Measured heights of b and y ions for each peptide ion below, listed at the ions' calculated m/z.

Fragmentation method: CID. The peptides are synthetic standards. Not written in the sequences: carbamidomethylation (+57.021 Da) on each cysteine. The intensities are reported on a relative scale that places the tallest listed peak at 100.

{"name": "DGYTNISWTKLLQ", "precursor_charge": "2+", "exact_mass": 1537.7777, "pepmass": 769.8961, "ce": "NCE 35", "mz_array": [696.8615, 1392.7158, 875.4985, 640.3195, 1279.6317, 664.2937, 602.3402, 602.3872, 788.4665, 751.3257, 1166.5476, 1038.4528, 501.3395, 988.5826, 937.4050, 260.1605, 1102.6255, 583.7775, 1203.6732, 683.8719, 712.3826, 373.2445, 437.1667, 551.2096, 336.1190, 438.2529, 494.7949, 1423.7579, 1366.7366], "intensity_array": [100, 92, 79, 49, 46, 46, 31, 31, 23, 22, 18, 16, 16, 13, 12, 11, 10, 8, 8, 5, 4, 4, 3, 3, 2, 1, 1, 1, 1], "ion": ["b12(2+)", "b12", "y7", "b11(2+)", "b11", "b6", "y10(2+)", "y5", "y6", "b7", "b10", "b9", "y4", "y8", "b8", "y2", "y9", "b10(2+)", "y10", "y11(2+)", "y12(2+)", "y3", "b4", "b5", "b3", "y7(2+)", "y8(2+)", "y12", "y11"]}

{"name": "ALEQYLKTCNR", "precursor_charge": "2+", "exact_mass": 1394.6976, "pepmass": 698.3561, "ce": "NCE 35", "mz_array": [550.2402, 678.3351, 791.4193, 954.4825, 606.2955, 541.7742, 449.1925, 605.2930, 1082.5411, 718.3770, 662.8375, 1211.5837, 947.5197, 477.7449, 442.2296, 1221.5933, 314.1711, 846.4720, 474.2635, 289.1619, 1107.5503, 396.2133, 611.3002, 339.6712, 554.2788], "intensity_array": [100, 83, 75, 60, 52, 30, 23, 22, 18, 16, 16, 12, 11, 7, 6, 5, 4, 3, 3, 2, 2, 1, 1, 1, 1], "ion": ["y4", "y5", "y6", "y7", "y9(2+)", "y8(2+)", "y3", "b5", "y8", "b6", "y10(2+)", "y9", "b8", "y7(2+)", "b4", "b10", "b3", "b7", "b8(2+)", "y2", "b9", "y6(2+)", "b10(2+)", "y5(2+)", "b9(2+)"]}

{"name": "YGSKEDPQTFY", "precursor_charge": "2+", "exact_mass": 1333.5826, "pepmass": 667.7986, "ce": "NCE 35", "mz_array": [577.2617, 680.2886, 1006.4476, 655.3086, 905.4000, 329.1496, 503.7274, 565.2617, 221.0921, 430.1973, 1153.5160, 436.2191, 770.3356, 453.2036, 1114.5051, 777.3414, 558.2559, 1171.5266, 283.1345, 1027.4731, 308.1241, 586.2669, 899.3781, 389.1743], "intensity_array": [100, 57, 51, 32, 32, 31, 25, 11, 8, 7, 7, 5, 4, 3, 3, 2, 2, 2, 2, 2, 1, 1, 1, 1], "ion": ["b10(2+)", "b6", "b9", "y5", "b8", "y2", "b9(2+)", "b5", "b2", "y3", "b10", "b4", "y6", "b8(2+)", "y9", "b7", "y4", "y10", "b5(2+)", "y8", "b3", "y10(2+)", "y7", "b7(2+)"]}

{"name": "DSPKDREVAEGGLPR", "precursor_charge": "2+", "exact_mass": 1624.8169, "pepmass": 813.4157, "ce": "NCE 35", "mz_array": [755.9023, 542.2989, 499.2987, 1127.5327, 712.3862, 798.4468, 927.4531, 927.4894, 1083.5906, 699.3420, 699.3784, 599.8124, 1354.6598, 663.8599, 272.1717, 1326.7124, 628.3413, 828.3846, 1241.5757, 726.3599, 442.2773, 385.2558, 428.2140, 1451.7125, 998.4902, 1184.5542, 1198.6174, 350.1928, 621.2914, 677.8335, 464.2302, 464.2484, 1423.7653], "intensity_array": [100, 16, 9, 5, 3, 3, 3, 3, 2, 2, 2, 2, 2, 1, 1, 1, 1, 1, 1, 1, 1, 1, 1, 1, 1, 1, 1, 1, 1, 1, 1, 1, 1], "ion": ["y14(2+)", "y10(2+)", "y5", "b10", "y13(2+)", "y8", "b8", "y9", "y10", "b6", "y7", "y11(2+)", "b13", "y12(2+)", "y2", "y12", "y6", "b7", "b12", "b14(2+)", "y4", "y3", "b4", "b14", "b9", "b11", "y11", "y7(2+)", "b12(2+)", "b13(2+)", "b8(2+)", "y9(2+)", "y13"]}

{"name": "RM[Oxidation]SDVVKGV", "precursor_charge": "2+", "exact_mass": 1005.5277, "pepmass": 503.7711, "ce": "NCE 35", "mz_array": [704.3396, 303.1392, 303.2027, 445.2317, 605.2712, 832.4346, 175.1077, 402.2711, 416.7209, 304.1438, 703.3985, 352.6734, 506.2028, 850.4339, 616.3665, 391.1758, 889.4560, 308.6869], "intensity_array": [100, 22, 22, 21, 14, 12, 4, 3, 3, 2, 1, 1, 1, 1, 1, 1, 1, 1], "ion": ["b6", "b5(2+)", "y3", "b8(2+)", "b5", "b7", "y2", "y4", "b7(2+)", "b2", "y7", "b6(2+)", "b4", "y8", "y6", "b3", "b8", "y6(2+)"]}

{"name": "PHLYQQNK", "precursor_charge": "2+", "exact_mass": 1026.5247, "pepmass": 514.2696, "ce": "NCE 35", "mz_array": [793.4203, 235.1190, 465.7432, 680.3362, 441.2169, 348.2030, 767.3835, 397.2138, 639.3250, 881.4265, 259.1401, 261.1557, 389.2143, 320.1661, 930.4792, 147.1128, 256.1368, 511.2664], "intensity_array": [100, 83, 72, 45, 11, 11, 10, 10, 9, 8, 7, 7, 6, 5, 5, 1, 1, 1], "ion": ["y6", "b2", "y7(2+)", "y5", "b7(2+)", "b3", "b6", "y6(2+)", "b5", "b7", "y4(2+)", "y2", "y3", "b5(2+)", "y7", "y1", "b4(2+)", "b4"]}

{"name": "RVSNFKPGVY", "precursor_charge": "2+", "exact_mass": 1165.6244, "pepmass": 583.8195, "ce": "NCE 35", "mz_array": [732.4152, 435.2238, 604.3202, 493.2825, 457.2518, 415.2376, 281.1496, 443.7483, 563.3188, 343.2088, 1010.5306, 338.1711, 256.1768, 886.4894, 182.0812, 985.5578, 282.1630, 911.4622, 829.4679, 710.3872, 366.7112, 456.2347, 824.4301, 412.7187], "intensity_array": [100, 46, 26, 26, 7, 5, 5, 4, 3, 3, 2, 2, 2, 1, 1, 1, 1, 1, 1, 1, 1, 1, 1, 1], "ion": ["b6", "y4", "b5", "b9(2+)", "b4", "b7(2+)", "y2", "b8(2+)", "y5", "b3", "y9", "y3", "b2", "b8", "y1", "b9", "y5(2+)", "y8", "b7", "y6", "b6(2+)", "y8(2+)", "y7", "y7(2+)"]}

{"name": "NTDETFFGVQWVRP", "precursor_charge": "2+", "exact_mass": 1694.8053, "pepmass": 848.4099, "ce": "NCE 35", "mz_array": [790.8782, 791.3884, 1424.6481, 685.3780, 557.3195, 988.5363, 1011.4418, 1139.5004, 841.4679, 272.1717, 708.2835, 784.4464, 1135.6047, 1325.5797, 683.3511, 1236.6523, 371.2401, 561.2151, 912.3734, 460.1674, 855.3519, 1480.7219, 618.8298, 1365.6949, 1581.7697, 1580.7493, 331.1248, 568.3060, 421.2376], "intensity_array": [100, 100, 26, 26, 22, 16, 15, 15, 15, 14, 13, 10, 8, 7, 5, 5, 4, 4, 3, 2, 2, 2, 2, 2, 1, 1, 1, 1, 1], "ion": ["b13(2+)", "y13(2+)", "b12", "y5", "y4", "y8", "b9", "b10", "y7", "y2", "b6", "y6", "y9", "b11", "y11(2+)", "y10", "y3", "b5", "b8", "b4", "b7", "y12", "y10(2+)", "y11", "y13", "b13", "b3", "y9(2+)", "y7(2+)"]}